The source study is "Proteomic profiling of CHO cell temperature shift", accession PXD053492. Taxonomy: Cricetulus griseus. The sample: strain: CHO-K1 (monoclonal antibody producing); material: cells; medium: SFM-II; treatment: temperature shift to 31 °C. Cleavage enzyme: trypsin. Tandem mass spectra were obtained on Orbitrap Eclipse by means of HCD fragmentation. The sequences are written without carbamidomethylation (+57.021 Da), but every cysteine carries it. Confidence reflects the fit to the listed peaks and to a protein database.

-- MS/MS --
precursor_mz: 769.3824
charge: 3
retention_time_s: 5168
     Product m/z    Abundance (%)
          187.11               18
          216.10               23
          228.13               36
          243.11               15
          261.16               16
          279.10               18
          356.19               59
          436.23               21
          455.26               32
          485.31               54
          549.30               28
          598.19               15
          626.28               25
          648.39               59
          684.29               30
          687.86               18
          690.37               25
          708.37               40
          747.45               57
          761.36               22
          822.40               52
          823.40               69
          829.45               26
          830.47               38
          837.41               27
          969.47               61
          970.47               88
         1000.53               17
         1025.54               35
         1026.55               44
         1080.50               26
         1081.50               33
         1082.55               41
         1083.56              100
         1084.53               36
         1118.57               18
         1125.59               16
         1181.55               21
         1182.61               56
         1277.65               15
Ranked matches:
- GAHGIIVVYDVTDQESFNNVK as its M+1 isotope: 90%
Elemental formula: C102H157N27O34; Bonds covered: 8 of 20; Stretches of unproven order: G1-I5, I6-V7, Y9-D10, D13-Q14, S16-K21
Identified fragments: b7 (648.39), b8 (747.45), b10 isotope (1026.55), y6 (708.37), b10 (1025.54), y9 isotope (1081.50), y7 (837.41), y9 (1080.50), y10 (1181.55), b5 (436.23)